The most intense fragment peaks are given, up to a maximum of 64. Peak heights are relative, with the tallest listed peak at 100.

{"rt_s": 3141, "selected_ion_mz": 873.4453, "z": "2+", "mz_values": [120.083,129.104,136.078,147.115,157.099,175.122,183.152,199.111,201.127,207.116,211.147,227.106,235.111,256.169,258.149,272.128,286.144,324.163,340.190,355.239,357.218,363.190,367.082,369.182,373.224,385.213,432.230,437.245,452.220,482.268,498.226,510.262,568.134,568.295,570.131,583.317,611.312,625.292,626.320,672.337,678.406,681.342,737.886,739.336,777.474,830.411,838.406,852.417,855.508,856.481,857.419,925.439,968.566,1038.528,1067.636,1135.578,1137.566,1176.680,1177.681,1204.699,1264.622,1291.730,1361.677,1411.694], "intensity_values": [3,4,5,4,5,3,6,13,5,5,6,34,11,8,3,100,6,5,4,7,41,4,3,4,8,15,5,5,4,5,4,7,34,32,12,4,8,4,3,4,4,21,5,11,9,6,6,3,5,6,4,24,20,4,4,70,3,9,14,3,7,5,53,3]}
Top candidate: VGDLPEPISVNDFSEK
Match confidence: secure, 99%
Modified residues: none | Backbone bonds with an ion: 13 of 15 | Order taken from the database: V1-G2, S14-E15
Ions assigned: {"120.083": "imm F", "129.104": "a2", "147.115": "y1", "157.099": "b2", "183.152": "internal-LP-28", "199.111": "internal-PE-28", "201.127": "internal-IS", "207.116": "internal-FS-28", "211.147": "internal-LP", "227.106": "internal-PE", "235.111": "internal-FS", "258.149": "y2-18", "272.128": "b3", "286.144": "internal-GDL", "340.190": "internal-LPE", "357.218": "a4", "363.190": "y3", "385.213": "b4", "437.245": "internal-LPEP", "482.268": "b5", "510.262": "y4", "568.295": "y10^2+", "583.317": "a6", "611.312": "b6", "625.292": "y5", "626.320": "internal-PISVND", "672.337": "y12-18^2+", "681.342": "y12^2+", "737.886": "y13^2+", "739.336": "y6", "838.406": "y7", "925.439": "y8", "1038.528": "y9", "1135.578": "y10", "1264.622": "y11", "1361.677": "y12"}

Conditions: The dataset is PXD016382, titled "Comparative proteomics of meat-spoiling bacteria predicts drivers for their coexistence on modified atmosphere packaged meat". Sample details: material: bacterial cells; medium: meat simulation medium; time: exponential growth phase. Peptides were produced with trypsin as the protease. Instrument and fragmentation method: Q Exactive HF-X, HCD.